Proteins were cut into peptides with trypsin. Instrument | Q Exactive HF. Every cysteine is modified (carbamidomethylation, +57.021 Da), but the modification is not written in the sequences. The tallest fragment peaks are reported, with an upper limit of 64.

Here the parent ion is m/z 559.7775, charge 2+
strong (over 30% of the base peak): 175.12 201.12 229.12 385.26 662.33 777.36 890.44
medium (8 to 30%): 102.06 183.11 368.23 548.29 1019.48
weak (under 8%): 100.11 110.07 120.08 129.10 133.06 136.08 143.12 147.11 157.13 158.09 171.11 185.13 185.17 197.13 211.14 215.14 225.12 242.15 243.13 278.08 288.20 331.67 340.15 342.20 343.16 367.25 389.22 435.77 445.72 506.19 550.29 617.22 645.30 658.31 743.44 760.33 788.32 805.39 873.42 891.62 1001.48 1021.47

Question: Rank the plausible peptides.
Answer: VELDNM(diox)PLR [fairly high]

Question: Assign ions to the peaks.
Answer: {"175.12": "y1 +R", "288.20": "y2 +L", "385.26": "y3 +P", "548.29": "y4 +M(diox)", "662.33": "y5 +N", "331.67": "y5(2+)", "777.36": "y6 +D", "890.44": "y7 +L", "445.72": "y7(2+)", "1019.48": "y8 +E", "229.12": "b2 +VE", "342.20": "b3 +L", "158.09": "y1-NH3", "367.25": "y3-H2O", "368.23": "y3-NH3", "645.30": "y5-NH3", "760.33": "y6-NH3", "873.42": "y7-NH3", "1001.48": "y8-H2O", "201.12": "a2", "211.14": "int(PL)", "215.14": "int(EL-CO)", "225.12": "int(EL-H2O)", "243.13": "int(EL)", "278.08": "int(NM(diox))", "343.16": "int(LDN)", "506.19": "int(LDNM(diox))", "102.06": "imm E"}

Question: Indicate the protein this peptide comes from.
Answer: Non-POU domain-containing octamer-binding protein (Nono, Q99K48), residues 129 to 137.